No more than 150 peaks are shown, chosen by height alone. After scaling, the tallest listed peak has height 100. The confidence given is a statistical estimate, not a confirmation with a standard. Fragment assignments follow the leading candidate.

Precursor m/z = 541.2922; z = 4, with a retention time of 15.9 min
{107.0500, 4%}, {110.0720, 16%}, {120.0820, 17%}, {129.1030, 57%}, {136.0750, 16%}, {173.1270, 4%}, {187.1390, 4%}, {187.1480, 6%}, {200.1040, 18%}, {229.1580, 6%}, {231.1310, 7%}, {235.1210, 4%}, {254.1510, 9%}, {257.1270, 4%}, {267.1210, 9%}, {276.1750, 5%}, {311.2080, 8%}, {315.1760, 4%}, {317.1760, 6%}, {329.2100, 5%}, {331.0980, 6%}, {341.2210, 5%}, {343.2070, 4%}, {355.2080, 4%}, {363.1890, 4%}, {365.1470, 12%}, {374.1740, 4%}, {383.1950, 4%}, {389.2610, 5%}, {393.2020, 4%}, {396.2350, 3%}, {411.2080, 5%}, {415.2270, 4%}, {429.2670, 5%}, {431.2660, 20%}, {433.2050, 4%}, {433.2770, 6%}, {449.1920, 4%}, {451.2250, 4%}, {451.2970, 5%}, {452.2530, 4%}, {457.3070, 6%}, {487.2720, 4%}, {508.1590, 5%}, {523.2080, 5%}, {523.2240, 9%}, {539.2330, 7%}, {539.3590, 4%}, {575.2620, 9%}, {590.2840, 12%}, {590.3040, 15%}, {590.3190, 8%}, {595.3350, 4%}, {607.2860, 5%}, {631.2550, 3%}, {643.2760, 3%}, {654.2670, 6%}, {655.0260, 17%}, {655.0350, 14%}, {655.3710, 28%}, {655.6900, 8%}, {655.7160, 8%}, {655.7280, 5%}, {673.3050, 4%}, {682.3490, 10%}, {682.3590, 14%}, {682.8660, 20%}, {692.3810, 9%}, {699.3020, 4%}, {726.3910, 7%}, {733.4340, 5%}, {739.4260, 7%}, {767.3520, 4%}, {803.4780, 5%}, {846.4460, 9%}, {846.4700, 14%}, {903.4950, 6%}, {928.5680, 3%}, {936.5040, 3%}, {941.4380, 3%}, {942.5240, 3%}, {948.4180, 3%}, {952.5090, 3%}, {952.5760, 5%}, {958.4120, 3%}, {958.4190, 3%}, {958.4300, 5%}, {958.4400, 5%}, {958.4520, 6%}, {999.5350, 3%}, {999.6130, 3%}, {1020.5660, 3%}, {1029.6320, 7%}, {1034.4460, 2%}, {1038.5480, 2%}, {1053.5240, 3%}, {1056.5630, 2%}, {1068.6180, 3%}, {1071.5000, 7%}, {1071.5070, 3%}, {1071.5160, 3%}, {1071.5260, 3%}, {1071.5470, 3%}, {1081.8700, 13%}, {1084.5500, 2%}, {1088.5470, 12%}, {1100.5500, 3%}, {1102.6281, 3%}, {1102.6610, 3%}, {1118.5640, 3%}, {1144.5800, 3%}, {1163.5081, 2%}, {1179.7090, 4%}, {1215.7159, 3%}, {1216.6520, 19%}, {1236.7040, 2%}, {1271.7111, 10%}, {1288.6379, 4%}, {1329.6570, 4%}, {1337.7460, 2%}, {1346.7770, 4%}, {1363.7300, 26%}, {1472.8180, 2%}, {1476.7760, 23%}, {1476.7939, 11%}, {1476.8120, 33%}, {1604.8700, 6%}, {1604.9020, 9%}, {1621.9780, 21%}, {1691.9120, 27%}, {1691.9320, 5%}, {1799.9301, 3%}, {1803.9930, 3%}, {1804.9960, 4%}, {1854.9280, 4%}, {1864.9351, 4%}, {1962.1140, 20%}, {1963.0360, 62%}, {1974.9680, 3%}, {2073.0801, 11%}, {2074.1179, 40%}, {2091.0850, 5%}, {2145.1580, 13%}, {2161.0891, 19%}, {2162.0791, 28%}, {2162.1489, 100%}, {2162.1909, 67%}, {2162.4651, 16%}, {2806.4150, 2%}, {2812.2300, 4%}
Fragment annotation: 590.2840 is y6; 1088.5470 is y11; 1216.6520 is y12; 1363.7300 is y13; 682.3590 is y13 2+; 1476.7939 is y14; 1604.9020 is y15; 1691.9120 is y16; 846.4700 is y16 2+; 1804.9960 is y17; 1963.0360 is y19; 655.0260 is y19 3+; 2091.0850 is y20; 200.1040 is b2; 257.1270 is b3; 451.2250 is y9-NH3 2+; 958.4300 is y10-NH3; 1071.5000 is y11-NH3; 2073.0801 is y20-H2O; 2074.1179 is y20-NH3; 2162.1909 is precursor; 389.2610 is int KIF; 120.0820 is imm. F; 655.3710 is y19 3+ isotope; 655.7160 is y19 3+ 2nd isotope; 682.8660 is y13 2+ isotope
Candidate: AQGTLSKIFKLGGRDSRSGSP - 99%
Modifications: none | Elemental formula: C92H156N30O30 | Error: -9.5 ppm | Explained intensity: 34% | Bond coverage: 11 of 20 | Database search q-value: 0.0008 | Source protein: Myelin basic protein (MBP, P02686) | Location: 280-300 | Protein's organism: Homo sapiens | Observed mass: 2161.140 Da

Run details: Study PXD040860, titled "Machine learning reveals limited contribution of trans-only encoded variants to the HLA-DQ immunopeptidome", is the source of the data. The specimen is from Homo sapiens. HLA-DQ-bound peptides were purified with an HLA-DQ-specific antibody from 16 HLA-homozygous B lymphoblastoid cell lines covering 14 frequent HLA-DQ molecules. The data were used to train and evaluate a peptide presentation predictor and to test whether trans-only HLA-DQ alpha/beta variants contribute to the HLA-DQ immunopeptidome. Each cell line's eluate was fractionated by reversed-phase HPLC, and each fraction was run separately. The sample: run type: fraction series; strain: IHW09100; material: HLA-homozygous B lymphoblastoid cells; medium: RPMI with 15% fetal bovine serum and sodium pyruvate; extract: HLA-DQ-bound peptides (SPVL3 antibody affinity eluate); fraction: RP-HPLC fraction 21. Digestion protocol: none (no protease). Instrument: TripleTOF 5600.